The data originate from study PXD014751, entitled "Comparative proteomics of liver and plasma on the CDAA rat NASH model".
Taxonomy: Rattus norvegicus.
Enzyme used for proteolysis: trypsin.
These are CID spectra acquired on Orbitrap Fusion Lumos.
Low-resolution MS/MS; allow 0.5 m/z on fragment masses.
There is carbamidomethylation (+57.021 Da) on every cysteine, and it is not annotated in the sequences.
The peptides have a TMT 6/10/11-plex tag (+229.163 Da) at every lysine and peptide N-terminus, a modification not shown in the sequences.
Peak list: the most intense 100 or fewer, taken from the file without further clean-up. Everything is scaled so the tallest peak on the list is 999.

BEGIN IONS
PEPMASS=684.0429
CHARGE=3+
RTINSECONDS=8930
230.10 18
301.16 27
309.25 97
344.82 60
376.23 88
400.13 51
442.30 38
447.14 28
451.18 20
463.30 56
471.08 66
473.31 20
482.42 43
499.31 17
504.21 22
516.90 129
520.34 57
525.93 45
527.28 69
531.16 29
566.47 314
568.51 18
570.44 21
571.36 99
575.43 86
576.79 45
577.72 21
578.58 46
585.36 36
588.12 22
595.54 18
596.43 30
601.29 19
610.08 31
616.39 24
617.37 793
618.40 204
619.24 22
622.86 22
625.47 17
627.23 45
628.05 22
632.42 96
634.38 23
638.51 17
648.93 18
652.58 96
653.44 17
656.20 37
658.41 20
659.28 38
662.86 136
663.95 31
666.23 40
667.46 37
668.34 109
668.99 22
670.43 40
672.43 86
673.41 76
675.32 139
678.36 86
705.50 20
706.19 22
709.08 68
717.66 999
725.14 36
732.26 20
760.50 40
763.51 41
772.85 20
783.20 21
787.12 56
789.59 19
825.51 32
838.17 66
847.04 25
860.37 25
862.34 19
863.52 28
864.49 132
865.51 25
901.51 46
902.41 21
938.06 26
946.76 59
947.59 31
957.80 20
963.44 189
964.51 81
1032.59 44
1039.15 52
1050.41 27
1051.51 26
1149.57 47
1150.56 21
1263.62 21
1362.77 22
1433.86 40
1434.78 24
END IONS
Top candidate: TEQFEVSVNVAPGSK (confidence 99%)
PTMs: only the fixed ones; Formula: C85[13C]8H150N20[15N]2O29; Monoisotopic mass: 2049.1148 Da; Matched intensity: 58%; Cleavages seen: 11 of 14; Source protein: Inter alpha-trypsin inhibitor, heavy chain 4 (Itih4, F7EYF5); Organism: Rattus norvegicus
Explained peaks: y4^2 = 309.25, y1 = 376.23, y2 = 463.30, b7-H2O^2 = 516.90, y3 = 520.34, b8-H2O^2 = 566.47, b3-NH3 = 571.36, b8^2 = 575.43, y4 = 617.37, y4 iso1 = 618.40, b9^2 = 632.42, y11^2 = 658.41, y5-H2O = 670.43, precursor-H2O^3 = 678.36, b11^2 = 717.66, b5 = 864.49, b5 iso1 = 865.51, y7 = 901.51, y7 iso1 = 902.41, b6 = 963.44, b6 iso1 = 964.51, b7 = 1050.41, b8 = 1149.57, b8 iso1 = 1150.56, b9 = 1263.62, b10 = 1362.77, b11 = 1433.86, b11 iso1 = 1434.78